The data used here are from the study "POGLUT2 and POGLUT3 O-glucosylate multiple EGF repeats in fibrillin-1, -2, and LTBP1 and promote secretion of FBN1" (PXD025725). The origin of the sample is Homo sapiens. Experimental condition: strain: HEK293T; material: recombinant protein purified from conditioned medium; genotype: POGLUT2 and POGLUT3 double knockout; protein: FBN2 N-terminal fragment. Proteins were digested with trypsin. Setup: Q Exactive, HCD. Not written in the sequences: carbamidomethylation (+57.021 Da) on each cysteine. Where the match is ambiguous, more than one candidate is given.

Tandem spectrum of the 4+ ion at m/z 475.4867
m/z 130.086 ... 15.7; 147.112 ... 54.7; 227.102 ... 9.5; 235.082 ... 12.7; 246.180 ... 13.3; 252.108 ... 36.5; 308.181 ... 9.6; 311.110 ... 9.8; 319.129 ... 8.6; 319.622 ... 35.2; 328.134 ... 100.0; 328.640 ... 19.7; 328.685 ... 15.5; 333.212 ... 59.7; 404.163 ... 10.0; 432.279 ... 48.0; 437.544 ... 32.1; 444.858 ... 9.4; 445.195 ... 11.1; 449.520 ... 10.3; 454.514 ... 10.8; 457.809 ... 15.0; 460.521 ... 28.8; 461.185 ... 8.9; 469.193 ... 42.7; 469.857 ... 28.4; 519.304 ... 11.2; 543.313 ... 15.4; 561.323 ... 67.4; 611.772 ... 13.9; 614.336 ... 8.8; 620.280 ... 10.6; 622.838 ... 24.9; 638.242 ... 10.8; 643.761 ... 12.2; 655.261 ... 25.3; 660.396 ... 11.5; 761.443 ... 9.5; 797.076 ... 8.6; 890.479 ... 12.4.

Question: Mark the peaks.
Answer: {"130.086": "y1-NH3", "147.112": "y1", "227.102": "PE internal", "235.082": "b2-NH3", "246.180": "y2", "252.108": "b2", "319.129": "b5-H2O²⁺", "319.622": "b5-NH3²⁺", "328.134": "b5²⁺", "333.212": "y3", "432.279": "y4", "543.313": "y5-H2O", "561.323": "y5", "622.838": "y11²⁺", "655.261": "b5", "660.396": "y6", "761.443": "y7", "890.479": "y8"}

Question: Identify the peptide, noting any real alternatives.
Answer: NHKCDPEKETVEVSVK (secure, 99%)

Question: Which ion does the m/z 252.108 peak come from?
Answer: That peak, m/z 252.108, is b2: the first 2 residues (NH), charge 1+.

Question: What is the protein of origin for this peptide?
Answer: Zinc transporter ZIP10 (SLC39A10, Q9ULF5), residues 150 to 165.

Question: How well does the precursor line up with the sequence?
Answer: The expected m/z is 475.4874, making the error -1.4 ppm.